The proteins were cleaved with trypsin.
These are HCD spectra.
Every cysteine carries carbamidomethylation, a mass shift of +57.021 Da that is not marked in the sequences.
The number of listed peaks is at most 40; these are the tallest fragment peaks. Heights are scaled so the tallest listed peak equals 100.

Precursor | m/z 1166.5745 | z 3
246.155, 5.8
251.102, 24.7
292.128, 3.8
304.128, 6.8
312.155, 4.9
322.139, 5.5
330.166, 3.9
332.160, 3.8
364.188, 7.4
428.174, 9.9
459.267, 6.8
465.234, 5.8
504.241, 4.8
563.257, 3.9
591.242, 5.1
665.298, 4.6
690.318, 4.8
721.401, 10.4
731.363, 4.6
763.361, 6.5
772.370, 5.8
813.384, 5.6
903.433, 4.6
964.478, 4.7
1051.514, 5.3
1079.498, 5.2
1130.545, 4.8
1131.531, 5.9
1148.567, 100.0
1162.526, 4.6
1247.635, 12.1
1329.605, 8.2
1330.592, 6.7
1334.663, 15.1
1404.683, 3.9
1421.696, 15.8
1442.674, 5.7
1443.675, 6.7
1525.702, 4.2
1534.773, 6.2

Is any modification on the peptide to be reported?
No, none to report.

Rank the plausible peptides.
  SYITGYQASKDDITVYSALSSVPSNEYVNVAR | 99%

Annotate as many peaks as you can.
* 246.155 = y2
* 459.267 = y4
* 721.401 = y6
* 964.478 = y8
* 1051.514 = y9
* 1148.567 = y10
* 1247.635 = y11
* 1334.663 = y12
* 1421.696 = y13
* 1534.773 = y14
* 251.102 = b2
* 364.188 = b3
* 465.234 = b4
* 813.384 = b7
* 1329.605 = b12
* 665.298 = b12^2+
* 1442.674 = b13
* 772.370 = b14^2+
* 903.433 = b16^2+
* 1130.545 = y10-H2O
* 1131.531 = y10-NH3
* 1404.683 = y13-NH3
* 504.241 = b5-H2O
* 1525.702 = b14-H2O
* 763.361 = b14-H2O^2+
* 292.128 = int(YQ)
* 304.128 = int(TGY-H2O)
* 312.155 = int(DIT-H2O)
* 322.139 = int(TGY)
* 330.166 = int(DIT)
* 428.174 = int(PSNE)
* 591.242 = int(PSNEY)
* 1443.675 = b13 13C

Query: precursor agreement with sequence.
The theoretical m/z is 1166.5739, which gives an error of +0.5 ppm.

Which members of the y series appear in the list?
y2, y4, y6, y8, y9, y10, y11, y12, y13 and y14.

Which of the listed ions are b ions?
b2, b3, b4, b7, b12, b13, b14 and b16.

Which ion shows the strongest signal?
The ion y10 gives the peak at m/z 1148.567; it corresponds to the last 10 residues (PSNEYVNVAR), charge 1+.